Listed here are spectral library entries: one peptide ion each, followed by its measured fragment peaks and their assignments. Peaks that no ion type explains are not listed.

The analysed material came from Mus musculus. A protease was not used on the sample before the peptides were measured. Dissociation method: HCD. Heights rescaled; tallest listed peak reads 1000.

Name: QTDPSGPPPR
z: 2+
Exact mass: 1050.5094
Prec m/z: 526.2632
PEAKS
mz=175.119 int=154 "y1"; mz=202.119 int=99 "a2"; mz=212.103 int=190 "b2-H2O"; mz=213.087 int=158 "b2-NH3"; mz=230.114 int=187 "b2";
mz=272.172 int=117 "y2"; mz=327.130 int=378 "b3-H2O"; mz=328.115 int=51 "b3-NH3"; mz=345.141 int=67 "b3"; mz=354.196 int=441 "y7²⁺";
mz=369.225 int=147 "y3"; mz=425.167 int=49 "b4-NH3"; mz=466.278 int=460 "y4"; mz=517.258 int=891 "prec-H2O²⁺"; mz=523.300 int=452 "y5";
mz=610.332 int=262 "y6"; mz=707.385 int=1000 "y7"; mz=822.412 int=225 "y8"
//
Confidence: very high, 99%